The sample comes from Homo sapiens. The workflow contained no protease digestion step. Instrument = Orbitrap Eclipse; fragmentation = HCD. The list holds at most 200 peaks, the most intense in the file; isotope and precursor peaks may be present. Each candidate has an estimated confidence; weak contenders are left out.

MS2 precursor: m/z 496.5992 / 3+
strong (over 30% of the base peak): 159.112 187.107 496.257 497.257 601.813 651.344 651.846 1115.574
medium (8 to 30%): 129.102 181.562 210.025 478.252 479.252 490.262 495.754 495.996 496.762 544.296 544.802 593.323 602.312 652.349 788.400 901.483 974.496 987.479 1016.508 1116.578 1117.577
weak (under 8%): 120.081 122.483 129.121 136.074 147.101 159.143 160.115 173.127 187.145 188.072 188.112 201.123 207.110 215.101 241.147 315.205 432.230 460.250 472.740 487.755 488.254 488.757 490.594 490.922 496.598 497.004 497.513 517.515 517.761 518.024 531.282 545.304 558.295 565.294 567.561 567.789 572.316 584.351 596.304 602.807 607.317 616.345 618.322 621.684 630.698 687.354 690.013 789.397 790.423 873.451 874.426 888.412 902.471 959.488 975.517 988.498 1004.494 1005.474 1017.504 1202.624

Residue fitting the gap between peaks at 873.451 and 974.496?
The gap equals 101.045 and corresponds to threonine (T), which has a residue mass of 101.048.

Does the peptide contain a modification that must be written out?
Yes. Modification(s): carbamidomethylation on C7.

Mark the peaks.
[(315.21, "y(3)"), (873.45, "y(7)"), (974.50, "y(8)"), (487.76, "y(8) 2+"), (544.30, "y(9) 2+"), (1202.62, "y(10)"), (601.81, "y(10) 2+"), (187.11, "b(2)"), (651.34, "b(11) 2+"), (159.11, "a(2)"), (490.92, "parent-NH3 3+"), (496.60, "parent 3+"), (215.10, "int VD"), (160.12, "a(2) M+1"), (188.11, "b(2) M+1"), (488.25, "y(8) 2+ M+1"), (488.76, "y(8) 2+ M+2"), (544.80, "y(9) 2+ M+1"), (545.30, "y(9) 2+ M+2"), (602.31, "y(10) 2+ M+1"), (651.85, "b(11) 2+ M+1"), (652.35, "b(11) 2+ M+2")]

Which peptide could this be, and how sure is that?
SVVDLTC(cam)RLEKPA
Assignment confidence: 0.99